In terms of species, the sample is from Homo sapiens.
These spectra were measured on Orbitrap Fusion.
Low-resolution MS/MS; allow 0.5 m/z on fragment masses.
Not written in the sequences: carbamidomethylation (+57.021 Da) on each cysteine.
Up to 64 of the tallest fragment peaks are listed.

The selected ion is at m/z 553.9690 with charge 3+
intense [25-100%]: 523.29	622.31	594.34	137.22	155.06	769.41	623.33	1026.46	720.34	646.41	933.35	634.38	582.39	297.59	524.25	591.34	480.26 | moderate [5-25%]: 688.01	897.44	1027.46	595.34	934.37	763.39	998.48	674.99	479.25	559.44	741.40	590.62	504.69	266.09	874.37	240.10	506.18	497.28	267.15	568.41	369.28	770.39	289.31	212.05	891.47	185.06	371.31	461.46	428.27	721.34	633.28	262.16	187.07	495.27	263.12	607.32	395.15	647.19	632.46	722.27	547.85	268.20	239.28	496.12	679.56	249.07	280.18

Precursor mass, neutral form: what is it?
The m/z less the proton mass (1.00728), all multiplied by 3, is 1658.885 Da.

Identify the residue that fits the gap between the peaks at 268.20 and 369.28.
Delta = 101.08; match: threonine (T) (residue mass 101.05).

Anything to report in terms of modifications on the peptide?
Yes (a heavy SILAC label on R2 and a heavy SILAC label on K13).

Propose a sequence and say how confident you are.
LR(+10)ENVFQEHQTLK(+8) (prob. 99%)

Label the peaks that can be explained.
523.29 is b4, 622.31 is b5, 594.34 is a5, 155.06 is y1, 769.41 is b6, 623.33 is b5 iso1, 1026.46 is b8, 646.41 is b10²⁺, 634.38 is y5, 582.39 is b9²⁺, 524.25 is b4 iso1, 480.26 is y4-NH3, 897.44 is b7, 1027.46 is b8 iso1, 763.39 is y6, 479.25 is y4-H2O, 504.69 is b8-H2O²⁺, 874.37 is y7-NH3, 506.18 is b4-NH3, 497.28 is y4, 369.28 is y3, 770.39 is b6 iso1, 891.47 is y7, 185.06 is y3²⁺, 262.16 is b2-H2O or b4²⁺, 495.27 is a4, 268.20 is y2, 280.18 is b2

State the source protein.
Src substrate cortactin (CTTN, Q14247), residues 58 to 70.

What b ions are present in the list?
b2, b4, b5, b6, b7, b8, b9 and b10.

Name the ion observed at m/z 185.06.
The peak at m/z 185.06 belongs to y3²⁺, i.e. the last 3 residues (TLK), charge 2+.

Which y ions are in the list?
y1, y2, y3, y4, y5, y6 and y7.